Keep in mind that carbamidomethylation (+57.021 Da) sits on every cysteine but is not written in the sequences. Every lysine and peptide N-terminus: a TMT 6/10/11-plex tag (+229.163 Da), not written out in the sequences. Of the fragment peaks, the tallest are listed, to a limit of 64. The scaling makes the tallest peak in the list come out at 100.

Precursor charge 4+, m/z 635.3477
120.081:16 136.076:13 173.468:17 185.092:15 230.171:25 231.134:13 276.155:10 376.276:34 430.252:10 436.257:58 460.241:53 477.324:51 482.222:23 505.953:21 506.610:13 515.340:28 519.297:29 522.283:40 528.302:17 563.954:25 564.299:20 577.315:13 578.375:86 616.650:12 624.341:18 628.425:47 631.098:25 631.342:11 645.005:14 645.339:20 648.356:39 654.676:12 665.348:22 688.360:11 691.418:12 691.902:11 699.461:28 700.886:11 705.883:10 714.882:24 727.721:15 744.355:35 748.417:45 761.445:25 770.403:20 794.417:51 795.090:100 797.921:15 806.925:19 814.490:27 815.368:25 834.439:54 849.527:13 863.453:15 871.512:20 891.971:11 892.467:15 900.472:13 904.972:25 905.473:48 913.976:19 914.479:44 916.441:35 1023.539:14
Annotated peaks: no assignments
Top hit: no peptide assigned

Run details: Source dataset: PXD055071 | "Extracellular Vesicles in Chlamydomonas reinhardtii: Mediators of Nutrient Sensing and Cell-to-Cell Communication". The specimen is from Chlamydomonas reinhardtii. The study examines extracellular vesicles released by the green microalga Chlamydomonas reinhardtii at different growth stages and under nitrogen depletion. EV proteomes were compared across logarithmic growth, nitrogen depletion and plateau (stationary) stage cultures, each in triplicate. The enzyme used for digestion was trypsin. The measurements used Orbitrap Fusion as the mass spectrometer and HCD for fragmentation.